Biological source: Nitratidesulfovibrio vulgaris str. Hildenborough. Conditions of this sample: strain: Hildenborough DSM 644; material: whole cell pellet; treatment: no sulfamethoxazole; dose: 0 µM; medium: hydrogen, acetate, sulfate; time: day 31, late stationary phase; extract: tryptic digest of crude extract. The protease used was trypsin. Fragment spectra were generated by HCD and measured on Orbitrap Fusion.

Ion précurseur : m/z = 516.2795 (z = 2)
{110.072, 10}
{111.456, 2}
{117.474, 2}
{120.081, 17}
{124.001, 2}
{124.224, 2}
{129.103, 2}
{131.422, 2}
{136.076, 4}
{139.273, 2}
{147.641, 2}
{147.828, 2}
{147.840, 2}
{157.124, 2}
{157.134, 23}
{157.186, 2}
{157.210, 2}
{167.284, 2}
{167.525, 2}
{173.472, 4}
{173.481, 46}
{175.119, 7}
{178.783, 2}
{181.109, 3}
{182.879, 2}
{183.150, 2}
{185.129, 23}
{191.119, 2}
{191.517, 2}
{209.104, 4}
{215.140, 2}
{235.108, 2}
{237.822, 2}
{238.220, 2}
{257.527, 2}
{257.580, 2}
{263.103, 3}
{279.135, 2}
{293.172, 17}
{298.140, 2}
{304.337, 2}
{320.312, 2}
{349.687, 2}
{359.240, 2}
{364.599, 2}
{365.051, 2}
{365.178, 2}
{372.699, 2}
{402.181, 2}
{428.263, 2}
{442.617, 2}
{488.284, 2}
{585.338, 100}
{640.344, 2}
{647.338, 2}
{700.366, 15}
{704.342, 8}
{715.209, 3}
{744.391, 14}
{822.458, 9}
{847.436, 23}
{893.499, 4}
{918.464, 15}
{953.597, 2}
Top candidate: LAFDPEALR (0.99)
Modifications: none; Molecular formula: C47H74N12O14; Share of listed intensity explained: 58%; Bond coverage: 7 of 8; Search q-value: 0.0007; Source protein: AsmA family protein (DVU_0815, Q72DW4); Organism: Nitratidesulfovibrio vulgaris; Measured neutral mass: 1030.544 Da
Fragment annotation: 175.119 = y1, 359.240 = y3, 488.284 = y4, 585.338 = y5, 293.172 = y5^2+, 700.366 = y6, 847.436 = y7, 918.464 = y8, 185.129 = b2, 157.134 = a2, 235.108 = internal-FD-CO, 263.103 = internal-FD, 298.140 = internal-PEA, 120.081 = immonium F